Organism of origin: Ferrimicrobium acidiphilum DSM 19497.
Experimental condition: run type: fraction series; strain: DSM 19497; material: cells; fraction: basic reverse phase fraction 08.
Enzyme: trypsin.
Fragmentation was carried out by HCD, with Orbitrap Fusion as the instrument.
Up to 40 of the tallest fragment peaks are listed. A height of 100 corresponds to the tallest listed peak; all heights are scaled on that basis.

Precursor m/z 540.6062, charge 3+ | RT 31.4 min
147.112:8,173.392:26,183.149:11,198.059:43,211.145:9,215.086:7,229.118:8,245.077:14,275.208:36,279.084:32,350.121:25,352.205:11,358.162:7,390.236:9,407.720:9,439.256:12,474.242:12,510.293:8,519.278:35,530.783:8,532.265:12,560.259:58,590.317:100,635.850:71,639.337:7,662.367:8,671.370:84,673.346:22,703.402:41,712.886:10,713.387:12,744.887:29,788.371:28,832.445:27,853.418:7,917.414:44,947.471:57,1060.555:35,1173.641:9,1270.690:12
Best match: MM[Oxidation]APILDEIAEDKK
Probability correct: 80%
Other contenders: M[Oxidation]MAPILDEIAEDKK [15%]
Measured neutral mass: 1618.797 Da
Peak annotations for the leading candidate: y1 147.112, int. PI-CO 183.149, int. PI 211.145, b2-CH4SO 215.086, int. LD 229.118, int. DE 245.077, y2 275.208, b2 279.084, b3 350.121, y6++ 352.205, int. LDE 358.162, y3 390.236, y7-H2O++ 407.720, int. PILD 439.256, y8++ 474.242, y4 519.278, y9++ 530.783, a5 532.265, b5 560.259, y5 590.317, y11++ 635.850, y12-H2O++ 662.367, y12++ 671.370, b6 673.346, y6 703.402, y13-CH4SO++ 712.886, y13-CH4SO++ 13C 713.387, y13++ 744.887, b7 788.371, y7 832.445, b8-CH4SO 853.418, b8 917.414, y8 947.471, y9 1060.555, y10 1173.641, y11 1270.690